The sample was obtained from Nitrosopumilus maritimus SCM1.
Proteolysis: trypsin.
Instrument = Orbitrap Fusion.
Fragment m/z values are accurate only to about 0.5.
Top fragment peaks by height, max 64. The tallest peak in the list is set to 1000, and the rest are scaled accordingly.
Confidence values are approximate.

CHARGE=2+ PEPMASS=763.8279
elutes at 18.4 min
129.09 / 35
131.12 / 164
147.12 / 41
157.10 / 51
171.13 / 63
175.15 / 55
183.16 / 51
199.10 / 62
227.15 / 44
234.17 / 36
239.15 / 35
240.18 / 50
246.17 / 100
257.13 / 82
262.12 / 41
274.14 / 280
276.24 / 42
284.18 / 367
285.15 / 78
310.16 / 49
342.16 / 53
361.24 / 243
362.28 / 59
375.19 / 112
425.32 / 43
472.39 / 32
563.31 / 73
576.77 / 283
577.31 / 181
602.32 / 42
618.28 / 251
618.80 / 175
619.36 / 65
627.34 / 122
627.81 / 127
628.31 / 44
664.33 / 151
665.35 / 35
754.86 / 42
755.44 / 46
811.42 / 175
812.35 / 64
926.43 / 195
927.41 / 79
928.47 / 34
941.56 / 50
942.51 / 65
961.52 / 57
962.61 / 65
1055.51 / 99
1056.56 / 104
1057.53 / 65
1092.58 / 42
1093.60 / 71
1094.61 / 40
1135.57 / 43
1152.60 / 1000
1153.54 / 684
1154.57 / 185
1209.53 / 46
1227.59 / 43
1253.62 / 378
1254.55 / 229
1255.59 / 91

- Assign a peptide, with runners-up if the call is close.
  LC[Carbamidomethyl]TPEDFTSDGER (99%)

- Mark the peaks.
  1152.60: y10; 1153.54: y10 iso1; 1253.62: y11; 576.77: y10++; 274.14: b2; 618.28: y11-H2O++; 361.24: y3; 1254.55: y11 iso1; 926.43: y8; 811.42: y7; 664.33: y6; 627.34: y11++; 375.19: b3; 246.17: a2; 1055.51: y9; 257.13: b2-NH3; 927.41: y8 iso1; 563.31: y5; 812.35: y7 iso1; 362.28: y3 iso1; 175.15: y1; 157.10: y1-H2O; 1135.57: y10-NH3; 754.86: precursor-H2O++; 665.35: y6 iso1; 472.39: b4

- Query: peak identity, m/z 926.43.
  What appears at m/z 926.43 is y8, namely the last 8 residues (DFTSDGER), charge 1+.

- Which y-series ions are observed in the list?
  y1, y3, y5, y6, y7, y8, y9, y10 and y11.